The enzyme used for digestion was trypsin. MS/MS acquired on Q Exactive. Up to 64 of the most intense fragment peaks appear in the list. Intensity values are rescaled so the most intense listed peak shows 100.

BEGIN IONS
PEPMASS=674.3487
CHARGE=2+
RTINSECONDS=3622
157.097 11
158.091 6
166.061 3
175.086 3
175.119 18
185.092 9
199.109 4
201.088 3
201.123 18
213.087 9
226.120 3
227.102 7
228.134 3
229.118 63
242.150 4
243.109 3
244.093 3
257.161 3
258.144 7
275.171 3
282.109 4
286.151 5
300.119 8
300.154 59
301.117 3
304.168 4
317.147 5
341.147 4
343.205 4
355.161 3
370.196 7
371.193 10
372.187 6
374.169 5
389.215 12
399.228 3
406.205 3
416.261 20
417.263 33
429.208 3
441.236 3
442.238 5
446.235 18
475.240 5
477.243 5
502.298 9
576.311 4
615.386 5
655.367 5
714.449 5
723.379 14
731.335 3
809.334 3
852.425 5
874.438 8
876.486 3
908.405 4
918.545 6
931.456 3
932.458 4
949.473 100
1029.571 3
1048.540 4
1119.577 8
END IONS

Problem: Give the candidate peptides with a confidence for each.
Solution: IDAVPEFVASGSR [99%]

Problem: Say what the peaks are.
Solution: 158.091 y1-17; 175.119 y1; 199.109 PE-28 internal; 201.123 a2; 227.102 PE internal; 229.118 b2; 258.144 VAS internal; 300.154 b3; 374.169 PEF internal; 399.228 b4; 406.205 y4; 475.240 y9^2; 477.243 y5; 576.311 y6; 723.379 y7; 852.425 y8; 931.456 y9-18; 932.458 y9-18 13C; 949.473 y9; 1048.540 y10; 1119.577 y11